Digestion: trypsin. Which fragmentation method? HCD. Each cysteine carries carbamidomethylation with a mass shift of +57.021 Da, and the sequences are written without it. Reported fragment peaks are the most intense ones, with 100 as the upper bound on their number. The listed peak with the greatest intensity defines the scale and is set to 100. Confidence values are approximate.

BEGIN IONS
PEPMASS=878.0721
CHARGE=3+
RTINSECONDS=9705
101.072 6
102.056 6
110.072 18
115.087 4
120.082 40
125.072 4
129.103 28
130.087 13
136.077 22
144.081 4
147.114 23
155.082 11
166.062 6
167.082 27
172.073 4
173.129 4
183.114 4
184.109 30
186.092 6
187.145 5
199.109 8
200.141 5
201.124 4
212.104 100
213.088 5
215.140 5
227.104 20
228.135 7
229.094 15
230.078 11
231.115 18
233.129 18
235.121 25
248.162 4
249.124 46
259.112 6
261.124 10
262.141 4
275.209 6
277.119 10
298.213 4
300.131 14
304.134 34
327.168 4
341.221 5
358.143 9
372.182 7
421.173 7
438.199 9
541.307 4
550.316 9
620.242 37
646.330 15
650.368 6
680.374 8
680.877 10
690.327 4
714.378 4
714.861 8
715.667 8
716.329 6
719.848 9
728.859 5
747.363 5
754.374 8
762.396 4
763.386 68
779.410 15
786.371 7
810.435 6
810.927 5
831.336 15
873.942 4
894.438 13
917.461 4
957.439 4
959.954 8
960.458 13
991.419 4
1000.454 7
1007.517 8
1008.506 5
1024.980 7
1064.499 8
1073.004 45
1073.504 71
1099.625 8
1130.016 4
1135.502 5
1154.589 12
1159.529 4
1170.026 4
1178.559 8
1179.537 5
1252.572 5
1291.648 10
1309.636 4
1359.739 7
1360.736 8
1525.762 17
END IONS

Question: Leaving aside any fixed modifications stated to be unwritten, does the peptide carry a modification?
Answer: Modifications to report: none.

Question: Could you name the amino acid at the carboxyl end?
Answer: Lysine (K).

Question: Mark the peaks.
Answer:
102.056	a1
110.072	H immonium
120.082	F immonium
129.103	y1-H2O
130.087	y1-NH3
147.114	y1
229.094	internal GGN
249.124	a2
259.112	b2-H2O
275.209	y2
277.119	b2
358.143	internal PEM
372.182	internal PHH
438.199	internal PNPE
620.242	internal PEMFD
646.330	y11++
650.368	y6
714.861	y12++
747.363	internal PHHFLD
754.374	y13-H2O++
763.386	y13++
779.410	y7
894.438	y8
959.954	y16++
960.458	y16++ isotope
1007.517	y9
1064.499	y18-NH3++
1073.004	y18++
1073.504	y18++ isotope
1130.016	y19++
1154.589	y10
1170.026	y20-NH3++
1178.559	y20++
1291.648	y11
1525.762	y13

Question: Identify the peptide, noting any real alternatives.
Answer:
1. EFPNPEMFDPHHFLDEGGNFKK 99%